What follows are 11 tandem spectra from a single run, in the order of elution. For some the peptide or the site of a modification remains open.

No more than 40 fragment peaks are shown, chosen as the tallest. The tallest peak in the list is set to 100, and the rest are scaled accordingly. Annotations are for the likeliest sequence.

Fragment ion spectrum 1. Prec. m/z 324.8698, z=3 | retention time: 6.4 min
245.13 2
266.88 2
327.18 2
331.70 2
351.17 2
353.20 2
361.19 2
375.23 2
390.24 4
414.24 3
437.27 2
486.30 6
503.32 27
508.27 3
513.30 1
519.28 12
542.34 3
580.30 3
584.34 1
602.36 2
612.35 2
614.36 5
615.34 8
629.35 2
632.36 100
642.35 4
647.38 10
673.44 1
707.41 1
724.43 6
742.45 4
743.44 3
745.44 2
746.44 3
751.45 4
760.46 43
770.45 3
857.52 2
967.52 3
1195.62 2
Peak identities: 746.44 is y7; 632.36 is b6; 745.44 is b7 +I; 614.36 is b6-H2O; 615.34 is b6-NH3
Peptide: ILNPHGIPL-[-0.9840] - 0.45; VKIEKEKV - 0.15; VISNLSKVL - 0.10; none of these - 0.30
The evidence is split between these peptides.

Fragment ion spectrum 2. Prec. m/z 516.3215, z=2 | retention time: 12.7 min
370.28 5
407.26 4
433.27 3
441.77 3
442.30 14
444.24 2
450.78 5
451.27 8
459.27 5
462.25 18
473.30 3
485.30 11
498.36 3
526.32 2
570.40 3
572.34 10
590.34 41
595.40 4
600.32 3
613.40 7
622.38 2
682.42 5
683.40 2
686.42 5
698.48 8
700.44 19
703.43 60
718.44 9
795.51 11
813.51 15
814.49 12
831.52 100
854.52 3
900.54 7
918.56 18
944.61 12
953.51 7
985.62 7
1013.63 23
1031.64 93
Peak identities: 462.25 is y4; 590.34 is y5 +K; 703.43 is y6 +L; 831.52 is y7 +K; 944.61 is y8 +L; 442.30 is b4; 570.40 is b5 +K; 698.48 is b6 +K; 813.51 is b7 +D; 407.26 is b7^2; 900.54 is b8 +S; 450.78 is b8^2; 444.24 is y4-H2O; 572.34 is y5-H2O; 814.49 is y7-NH3; 795.51 is b7-H2O; 441.77 is b8-H2O^2; 1031.64 is p; 370.28 is internal KLK; 485.30 is internal LKKD
Peptide: SLKLKKDSL - 0.99
Mass error: -9.9 ppm
Share of listed intensity explained: 76%
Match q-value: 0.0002
Residues whose order the peaks leave open: none

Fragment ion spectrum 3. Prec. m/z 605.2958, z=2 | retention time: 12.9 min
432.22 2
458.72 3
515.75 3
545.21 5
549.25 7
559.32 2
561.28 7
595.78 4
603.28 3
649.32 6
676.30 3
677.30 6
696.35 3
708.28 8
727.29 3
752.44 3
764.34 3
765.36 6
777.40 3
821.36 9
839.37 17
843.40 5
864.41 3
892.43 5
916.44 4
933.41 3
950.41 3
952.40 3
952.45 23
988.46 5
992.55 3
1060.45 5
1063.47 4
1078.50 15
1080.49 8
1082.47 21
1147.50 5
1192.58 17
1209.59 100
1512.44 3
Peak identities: 561.28 is y5; 676.30 is y6 +D; 839.37 is y7 +Y; 952.45 is y8 +I; 649.32 is b5; 777.40 is b6 +K; 892.43 is b7 +D; 1078.50 is b9 +GE; 821.36 is y7-H2O; 1063.47 is y9-H2O; 1060.45 is b9-H2O; 1209.59 is p
Peptide: KEIYDKDGEL - 0.99
Mass error: -12.8 ppm
Share of listed intensity explained: 58%
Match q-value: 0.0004
Residues whose order the peaks leave open: K1-E2, G8-E9

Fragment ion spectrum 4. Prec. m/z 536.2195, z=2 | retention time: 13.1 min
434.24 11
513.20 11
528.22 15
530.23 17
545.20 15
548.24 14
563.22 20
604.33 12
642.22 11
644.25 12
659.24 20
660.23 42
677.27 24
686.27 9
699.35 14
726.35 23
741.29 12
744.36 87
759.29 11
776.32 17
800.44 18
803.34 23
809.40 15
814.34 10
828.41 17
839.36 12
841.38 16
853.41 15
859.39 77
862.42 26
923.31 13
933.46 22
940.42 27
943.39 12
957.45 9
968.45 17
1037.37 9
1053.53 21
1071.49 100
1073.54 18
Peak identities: 839.36 is y7; 940.42 is y8 +T; 563.22 is b5; 677.27 is b6 +N; 776.32 is b7 +V; 545.20 is b5-H2O; 659.24 is b6-H2O; 660.23 is b6-NH3; 759.29 is b7-NH3
Peptide: MTDNTNVNY - 0.99
Mass error: -8.8 ppm
Share of listed intensity explained: 21%
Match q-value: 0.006
Residues whose order the peaks leave open: D3-T5, N8-Y9

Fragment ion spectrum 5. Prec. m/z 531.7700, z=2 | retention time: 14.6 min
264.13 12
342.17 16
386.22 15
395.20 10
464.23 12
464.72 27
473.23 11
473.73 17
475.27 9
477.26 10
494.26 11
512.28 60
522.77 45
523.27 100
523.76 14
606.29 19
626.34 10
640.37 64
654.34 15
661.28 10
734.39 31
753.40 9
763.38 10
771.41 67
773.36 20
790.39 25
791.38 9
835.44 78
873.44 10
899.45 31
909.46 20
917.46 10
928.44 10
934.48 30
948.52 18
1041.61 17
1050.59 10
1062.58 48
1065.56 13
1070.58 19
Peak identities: 342.17 is y3 +SHV; 512.28 is y5 +GL; 640.37 is y6 +K; 771.41 is y7 +M; 386.22 is y7^2; 934.48 is y8 +Y; 473.23 is b8^2; 494.26 is y5-H2O; 753.40 is y7-H2O; 917.46 is y8-NH3; 790.39 is b7-H2O; 791.38 is b7-NH3; 928.44 is b8-NH3; 464.23 is b8-H2O^2; 464.72 is b8-NH3^2; 264.13 is a2; 522.77 is p-H2O^2; 523.27 is p-NH3^2; 395.20 is internal GLSH; 523.76 is p-NH3^2 iso1
Peptide: QYMKGLSHV - 0.99
Mass error: -6.9 ppm
Share of listed intensity explained: 57%
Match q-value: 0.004
Residues whose order the peaks leave open: G5-L6, S7-H8

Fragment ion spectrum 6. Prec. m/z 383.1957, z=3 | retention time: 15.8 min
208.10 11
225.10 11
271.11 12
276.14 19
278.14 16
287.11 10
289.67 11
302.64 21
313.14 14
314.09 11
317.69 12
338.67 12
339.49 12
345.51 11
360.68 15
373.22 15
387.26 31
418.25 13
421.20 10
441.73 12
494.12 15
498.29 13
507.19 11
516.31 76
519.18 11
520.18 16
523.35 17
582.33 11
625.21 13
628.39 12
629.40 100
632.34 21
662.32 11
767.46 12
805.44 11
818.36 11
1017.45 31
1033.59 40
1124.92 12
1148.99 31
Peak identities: 387.26 is y3 +RVL; 516.31 is y4 +E; 629.40 is y5 +L; 519.18 is b4; 498.29 is y4-H2O
Peptide: HEDHLERVL - 0.90
Mass error: -11.2 ppm
Share of listed intensity explained: 31%
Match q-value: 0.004
Residues whose order the peaks leave open: H1-H4, R7-L9

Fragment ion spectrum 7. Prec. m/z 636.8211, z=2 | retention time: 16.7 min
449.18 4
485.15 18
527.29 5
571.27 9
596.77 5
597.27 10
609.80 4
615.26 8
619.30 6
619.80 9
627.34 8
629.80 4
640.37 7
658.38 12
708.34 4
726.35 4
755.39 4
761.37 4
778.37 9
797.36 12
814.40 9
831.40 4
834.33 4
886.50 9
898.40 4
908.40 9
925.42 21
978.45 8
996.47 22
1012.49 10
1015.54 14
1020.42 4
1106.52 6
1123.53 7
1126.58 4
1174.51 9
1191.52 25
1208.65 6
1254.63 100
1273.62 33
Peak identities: 658.38 is y6; 886.50 is y8 +DL; 1015.54 is y9 +E; 615.26 is b5; 814.40 is b7 +KA; 571.27 is b10^2 +QAQ; 1126.58 is y10-H2O; 485.15 is b4-NH3; 797.36 is b7-NH3; 925.42 is b8-NH3; 996.47 is b9-NH3; 1123.53 is b10-H2O
Peptide: QEEDLKAQAQL - 0.99
Mass error: -6.4 ppm
Share of listed intensity explained: 32%
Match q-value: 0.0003
Residues whose order the peaks leave open: Q1-E2, D4-L5, K6-A7, Q8-Q10

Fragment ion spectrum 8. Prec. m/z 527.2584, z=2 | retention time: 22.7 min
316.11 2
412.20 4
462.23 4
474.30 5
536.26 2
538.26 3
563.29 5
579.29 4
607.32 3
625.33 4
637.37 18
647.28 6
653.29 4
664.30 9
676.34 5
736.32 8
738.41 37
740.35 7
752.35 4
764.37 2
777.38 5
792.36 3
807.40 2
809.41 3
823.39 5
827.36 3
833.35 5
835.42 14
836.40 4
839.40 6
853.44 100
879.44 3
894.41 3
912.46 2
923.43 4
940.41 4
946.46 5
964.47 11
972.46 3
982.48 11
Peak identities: 474.30 is y4; 637.37 is y5 +Y; 738.41 is y6 +T; 853.44 is y7 +D; 982.48 is y8 +E; 316.11 is b3 +AED; 736.32 is b6 +TYR; 835.42 is b7 +V; 836.40 is y7-NH3; 964.47 is y8-H2O; 807.40 is a7
Peptide: AEDTYRVSL - 0.99
Mass error: -11.0 ppm
Share of listed intensity explained: 64%
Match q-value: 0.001
Residues whose order the peaks leave open: S8-L9

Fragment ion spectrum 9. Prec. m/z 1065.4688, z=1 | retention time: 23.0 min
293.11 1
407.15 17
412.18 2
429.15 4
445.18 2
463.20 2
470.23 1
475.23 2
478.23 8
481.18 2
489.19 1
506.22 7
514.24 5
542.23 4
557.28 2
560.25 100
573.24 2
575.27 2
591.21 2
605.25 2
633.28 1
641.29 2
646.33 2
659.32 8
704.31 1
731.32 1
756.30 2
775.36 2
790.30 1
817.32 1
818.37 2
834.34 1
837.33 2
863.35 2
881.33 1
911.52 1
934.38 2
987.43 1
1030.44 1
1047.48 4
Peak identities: 463.20 is y4; 560.25 is y5 +P; 659.32 is y6 +V; 293.11 is b2 +YE; 407.15 is b3 +N; 506.22 is b4 +V; 704.31 is b6 +PT; 934.38 is b8 +DD; 445.18 is y4-H2O; 542.23 is y5-H2O; 641.29 is y6-H2O; 489.19 is b4-NH3; 478.23 is a4; 429.15 is internal PTDD
Peptide: YENVPTDDI - 0.99
Mass error: -4.4 ppm
Share of listed intensity explained: 76%
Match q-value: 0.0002
Residues whose order the peaks leave open: Y1-E2

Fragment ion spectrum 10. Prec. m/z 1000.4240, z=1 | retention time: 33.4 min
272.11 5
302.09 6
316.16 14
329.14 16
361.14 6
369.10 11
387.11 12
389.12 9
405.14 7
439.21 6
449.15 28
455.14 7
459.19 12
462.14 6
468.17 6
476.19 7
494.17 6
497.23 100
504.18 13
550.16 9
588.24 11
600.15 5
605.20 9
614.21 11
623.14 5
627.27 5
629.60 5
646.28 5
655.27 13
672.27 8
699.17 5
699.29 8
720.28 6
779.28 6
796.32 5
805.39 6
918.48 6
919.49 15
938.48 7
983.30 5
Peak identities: 329.14 is y2 +FY; 497.23 is y4 +PA; 504.18 is b5; 672.27 is b7 +PA; 387.11 is b4-H2O; 476.19 is a5; 316.16 is internal PAF
Peptide: DSDSVPAFY - 0.90
Mass error: -1.8 ppm
Share of listed intensity explained: 40%
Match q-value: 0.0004
Residues whose order the peaks leave open: D1-V5, P6-A7, F8-Y9

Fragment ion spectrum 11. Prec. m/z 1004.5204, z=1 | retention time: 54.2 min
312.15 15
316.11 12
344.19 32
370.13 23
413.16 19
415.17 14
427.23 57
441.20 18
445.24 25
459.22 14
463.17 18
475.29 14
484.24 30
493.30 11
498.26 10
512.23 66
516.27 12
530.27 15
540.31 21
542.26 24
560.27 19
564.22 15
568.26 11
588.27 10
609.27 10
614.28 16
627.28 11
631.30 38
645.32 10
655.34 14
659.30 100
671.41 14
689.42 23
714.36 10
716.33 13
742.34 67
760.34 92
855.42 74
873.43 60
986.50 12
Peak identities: 493.30 is y4; 689.42 is y6 +PV; 316.11 is b3 +AED; 413.16 is b4 +P; 512.23 is b5 +V; 659.30 is b6 +F; 760.34 is b7 +T; 873.43 is b8 +I; 475.29 is y4-H2O; 671.41 is y6-H2O; 742.34 is b7-H2O; 855.42 is b8-H2O; 484.24 is a5; 631.30 is a6; 986.50 is p-H2O; 312.15 is internal DPV; 344.19 is internal PVF; 445.24 is internal PVFT; 459.22 is internal DPVF
Peptide: AEDPVFTIL - 0.99
Mass error: -9.4 ppm
Share of listed intensity explained: 67%
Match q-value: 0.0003
Residues whose order the peaks leave open: A1-D3

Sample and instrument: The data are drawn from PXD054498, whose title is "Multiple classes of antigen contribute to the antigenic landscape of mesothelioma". Species: Homo sapiens. Experimental condition: material: pleural effusion cells; clinical group: epithelioid malignant pleural mesothelioma; extract: HLA class I peptides (W6/32 immunoprecipitation). No digest: the peptides were measured without adding a protease. Measurements were performed with Bruker Daltonics timsTOF series as the instrument.